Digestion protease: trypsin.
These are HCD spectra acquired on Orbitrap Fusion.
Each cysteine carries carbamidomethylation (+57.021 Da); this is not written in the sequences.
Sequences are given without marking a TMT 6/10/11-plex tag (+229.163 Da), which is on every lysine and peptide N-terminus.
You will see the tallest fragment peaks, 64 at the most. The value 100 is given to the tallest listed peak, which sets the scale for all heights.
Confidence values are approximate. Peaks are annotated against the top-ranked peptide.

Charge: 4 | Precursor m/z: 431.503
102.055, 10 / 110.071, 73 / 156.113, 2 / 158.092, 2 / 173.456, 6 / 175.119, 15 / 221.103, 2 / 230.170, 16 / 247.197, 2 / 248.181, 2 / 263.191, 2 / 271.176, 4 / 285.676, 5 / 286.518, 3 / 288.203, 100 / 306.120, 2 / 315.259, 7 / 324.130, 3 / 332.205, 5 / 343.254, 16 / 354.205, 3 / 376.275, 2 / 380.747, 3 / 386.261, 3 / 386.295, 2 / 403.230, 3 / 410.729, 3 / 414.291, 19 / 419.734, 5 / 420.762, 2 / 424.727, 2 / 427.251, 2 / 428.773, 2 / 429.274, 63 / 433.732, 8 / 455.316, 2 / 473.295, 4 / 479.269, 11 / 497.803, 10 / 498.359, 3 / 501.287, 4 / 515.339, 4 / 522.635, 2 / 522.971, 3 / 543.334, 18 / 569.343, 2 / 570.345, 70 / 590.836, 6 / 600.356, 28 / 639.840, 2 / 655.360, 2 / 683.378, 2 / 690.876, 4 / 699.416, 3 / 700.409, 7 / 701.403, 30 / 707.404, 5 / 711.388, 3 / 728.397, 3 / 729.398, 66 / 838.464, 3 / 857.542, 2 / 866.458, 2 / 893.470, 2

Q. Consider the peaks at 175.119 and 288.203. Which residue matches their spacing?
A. The gap is 113.084, which matches leucine or isoleucine (L/I), residue mass 113.084.

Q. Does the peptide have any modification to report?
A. None to report.

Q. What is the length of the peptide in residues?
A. It contains 11 residues.

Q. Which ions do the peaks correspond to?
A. 175.119 -> y1 +R; 288.203 -> y2 +I; 403.230 -> y3 +D; 380.747 -> y4^2 +K; 857.542 -> y5 +P; 429.274 -> y5^2; 286.518 -> y5^3; 497.803 -> y6^2 +H; 332.205 -> y6^3; 590.836 -> y8^2 +GE; 655.360 -> y9^2 +E; 690.876 -> y10^2 +A; 343.254 -> b1 +I; 414.291 -> b2 +A; 543.334 -> b3 +E; 600.356 -> b4 +G; 729.398 -> b5 +E; 866.458 -> b6 +H; 433.732 -> b6^2; 479.269 -> b9^3 +PKD; 158.092 -> y1-17; 271.176 -> y2-17; 420.762 -> y5-17^2; 711.388 -> b5-18; 424.727 -> b6-18^2; 315.259 -> a1; 386.295 -> a2; 515.339 -> a3; 701.403 -> a5; 838.464 -> a6; 427.251 -> precursor-17^4; 306.120 -> GEH-18 internal; 324.130 -> GEH internal; 455.316 -> PK internal; 473.295 -> KD internal; 570.345 -> PKD internal; 707.404 -> HPKD internal; 102.055 -> Imm-E; 110.071 -> Imm-H; 230.170 -> intact tag

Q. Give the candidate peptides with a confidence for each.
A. IAEGEHPKDIR - near certain, 99%